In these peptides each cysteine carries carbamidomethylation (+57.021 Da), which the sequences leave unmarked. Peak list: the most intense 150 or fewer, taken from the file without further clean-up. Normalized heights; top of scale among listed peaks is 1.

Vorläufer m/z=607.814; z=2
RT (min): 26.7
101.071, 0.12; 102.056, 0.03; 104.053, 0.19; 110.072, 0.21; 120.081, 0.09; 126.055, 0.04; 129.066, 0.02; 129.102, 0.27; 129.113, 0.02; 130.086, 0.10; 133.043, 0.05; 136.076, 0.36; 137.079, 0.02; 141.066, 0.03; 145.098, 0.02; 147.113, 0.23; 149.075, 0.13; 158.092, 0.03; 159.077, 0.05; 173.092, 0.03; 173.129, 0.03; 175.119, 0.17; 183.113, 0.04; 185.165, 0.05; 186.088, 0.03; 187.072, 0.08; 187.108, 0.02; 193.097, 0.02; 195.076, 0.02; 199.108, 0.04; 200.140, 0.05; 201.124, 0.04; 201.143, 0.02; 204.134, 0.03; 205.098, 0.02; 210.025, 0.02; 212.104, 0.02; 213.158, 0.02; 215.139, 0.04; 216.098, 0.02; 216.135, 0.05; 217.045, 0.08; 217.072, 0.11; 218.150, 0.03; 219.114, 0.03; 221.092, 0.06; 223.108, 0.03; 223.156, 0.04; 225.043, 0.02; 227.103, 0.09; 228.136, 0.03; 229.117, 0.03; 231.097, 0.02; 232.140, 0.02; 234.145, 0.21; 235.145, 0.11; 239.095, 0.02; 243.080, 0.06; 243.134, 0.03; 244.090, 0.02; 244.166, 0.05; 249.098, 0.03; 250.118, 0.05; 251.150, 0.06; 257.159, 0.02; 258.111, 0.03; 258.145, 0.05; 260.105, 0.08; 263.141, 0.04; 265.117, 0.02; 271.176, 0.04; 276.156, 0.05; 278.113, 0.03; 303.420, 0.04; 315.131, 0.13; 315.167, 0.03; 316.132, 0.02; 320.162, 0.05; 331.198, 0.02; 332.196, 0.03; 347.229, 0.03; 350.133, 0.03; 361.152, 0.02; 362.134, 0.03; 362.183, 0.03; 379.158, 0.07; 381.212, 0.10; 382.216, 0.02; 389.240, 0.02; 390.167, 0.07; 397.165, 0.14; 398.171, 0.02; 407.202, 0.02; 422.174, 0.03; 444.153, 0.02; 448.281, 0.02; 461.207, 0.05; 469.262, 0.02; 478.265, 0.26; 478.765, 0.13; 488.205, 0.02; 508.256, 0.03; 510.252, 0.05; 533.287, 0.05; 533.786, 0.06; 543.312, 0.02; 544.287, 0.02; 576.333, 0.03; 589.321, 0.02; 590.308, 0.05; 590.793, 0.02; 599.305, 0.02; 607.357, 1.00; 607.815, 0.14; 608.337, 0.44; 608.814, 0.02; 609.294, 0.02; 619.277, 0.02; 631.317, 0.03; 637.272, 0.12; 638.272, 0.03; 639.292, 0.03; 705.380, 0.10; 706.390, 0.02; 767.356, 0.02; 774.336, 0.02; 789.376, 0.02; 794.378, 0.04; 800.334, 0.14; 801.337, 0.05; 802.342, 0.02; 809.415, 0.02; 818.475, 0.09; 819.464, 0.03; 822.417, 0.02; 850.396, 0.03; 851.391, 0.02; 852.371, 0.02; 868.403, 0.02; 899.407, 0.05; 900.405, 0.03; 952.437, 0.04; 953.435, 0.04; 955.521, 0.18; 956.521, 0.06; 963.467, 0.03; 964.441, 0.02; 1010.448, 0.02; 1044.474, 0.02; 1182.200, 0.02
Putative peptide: MQHLEQTLSK
ID confidence: 99%
Mods: none | Explained intensity: 33% | Bond coverage: 8 of 9
Fragment annotation:
101.071	imm(Q)
102.056	imm(E)
104.053	imm(M)
110.072	imm(H)
129.102	y1-H2O
130.086	y1-NH3
147.113	y1
216.135	y2-H2O
234.145	y2
243.080	b2-NH3
260.105	b2
347.229	y3
379.158	b3-H2O
397.165	b3
398.171	b3 13C
448.281	y4
469.262	y8-H2O²⁺
478.265	y8²⁺
478.765	y8²⁺ 13C
510.252	b4
533.287	y9-H2O²⁺
533.786	y9-NH3²⁺
576.333	y5
599.305	precursor-NH3²⁺
607.815	precursor²⁺
639.292	b5
705.380	y6
706.390	y6 13C
767.356	b6
850.396	b7-H2O
868.403	b7
955.521	y8
956.521	y8 13C
963.467	b8-H2O

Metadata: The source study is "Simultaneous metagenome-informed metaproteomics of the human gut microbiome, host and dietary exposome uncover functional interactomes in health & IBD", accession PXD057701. Organisms in this study: Homo sapiens and Mus musculus. Proteolytic enzyme: trypsin. Tandem mass spectra were obtained by HCD.